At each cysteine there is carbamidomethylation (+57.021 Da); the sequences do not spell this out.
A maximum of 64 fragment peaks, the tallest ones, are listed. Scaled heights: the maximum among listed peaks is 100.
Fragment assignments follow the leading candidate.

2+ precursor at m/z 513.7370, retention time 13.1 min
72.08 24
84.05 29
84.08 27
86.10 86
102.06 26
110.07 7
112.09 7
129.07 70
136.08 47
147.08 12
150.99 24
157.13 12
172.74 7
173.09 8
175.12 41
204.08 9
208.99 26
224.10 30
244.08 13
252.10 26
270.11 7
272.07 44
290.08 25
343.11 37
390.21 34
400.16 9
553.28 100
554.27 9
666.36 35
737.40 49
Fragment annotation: 175.12 y1, 390.21 y3, 553.28 y4, 666.36 y5, 737.40 y6, 290.08 b2, 272.07 b2-H2O, 343.11 b3-H2O, 102.06 a1, 84.05 immonium E-H2O, 86.10 immonium L/I, 112.09 immonium R-NH3, 136.08 immonium Y
Rank 1: ECAIYTNR [99%]
Modifications: only the fixed ones | Elemental formula: C42H67N13O15S | Calculated monoisotopic mass: 1025.4600 Da | Mass error: -0.6 ppm | Backbone bonds with an ion: 5 of 7 | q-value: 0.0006 | Protein: Sperm-associated antigen 1 (SPAG1, Q07617) | Position in protein: 656-663 | Taxon: Homo sapiens | Precursor neutral mass: 1025.459 Da

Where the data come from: The analysed material came from Homo sapiens. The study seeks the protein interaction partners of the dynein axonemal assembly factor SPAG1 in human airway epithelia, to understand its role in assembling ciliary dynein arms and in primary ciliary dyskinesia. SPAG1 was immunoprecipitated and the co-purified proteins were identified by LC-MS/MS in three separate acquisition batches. Enzyme used for proteolysis: trypsin. Fragmentation by HCD; spectra measured on Q Exactive HF.